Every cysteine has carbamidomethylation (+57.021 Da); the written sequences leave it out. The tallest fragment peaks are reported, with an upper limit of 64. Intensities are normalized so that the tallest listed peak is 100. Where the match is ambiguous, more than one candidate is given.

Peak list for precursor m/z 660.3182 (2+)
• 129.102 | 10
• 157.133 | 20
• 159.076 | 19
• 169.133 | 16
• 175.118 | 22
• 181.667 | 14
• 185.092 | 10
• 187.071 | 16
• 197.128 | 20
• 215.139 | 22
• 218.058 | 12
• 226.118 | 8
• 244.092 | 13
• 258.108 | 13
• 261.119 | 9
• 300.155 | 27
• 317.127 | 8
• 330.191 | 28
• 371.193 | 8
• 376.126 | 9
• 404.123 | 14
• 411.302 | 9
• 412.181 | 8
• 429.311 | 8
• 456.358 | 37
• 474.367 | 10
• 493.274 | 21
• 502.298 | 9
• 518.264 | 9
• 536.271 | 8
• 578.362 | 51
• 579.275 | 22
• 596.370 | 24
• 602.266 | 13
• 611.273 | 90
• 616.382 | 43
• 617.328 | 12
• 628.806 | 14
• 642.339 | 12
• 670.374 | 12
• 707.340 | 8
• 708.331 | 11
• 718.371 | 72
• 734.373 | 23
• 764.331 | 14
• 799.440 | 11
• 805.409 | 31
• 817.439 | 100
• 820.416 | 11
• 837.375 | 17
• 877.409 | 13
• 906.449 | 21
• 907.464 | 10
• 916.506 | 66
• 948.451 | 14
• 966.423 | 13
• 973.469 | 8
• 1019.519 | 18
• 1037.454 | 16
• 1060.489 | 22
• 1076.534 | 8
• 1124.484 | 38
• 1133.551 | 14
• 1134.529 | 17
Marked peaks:
y1: 175.118
y4: 502.298
y5: 617.328
y6: 718.371
y7: 817.439
y8: 916.506
y9: 1076.534
y10: 1133.551
b2: 187.071
b3: 244.092
b4: 404.123
b6: 602.266
a2: 159.076
a4: 376.126
GCV internal: 317.127
Top candidate: N(deam)AGCVVTDDVIR (prob. 98%)
Elemental formula: C53H90N16O21S
Bonds covered: 8 of 11
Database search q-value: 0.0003
Species: Mycobacterium tuberculosis
Neutral mass: 1318.622 Da
Stretches of unproven order: N1-A2, D9-I11

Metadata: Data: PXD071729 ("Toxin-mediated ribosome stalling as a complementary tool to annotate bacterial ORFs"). Species of origin: Mycobacterium tuberculosis H37Rv. Digestion: trypsin. Data acquired on Orbitrap Eclipse.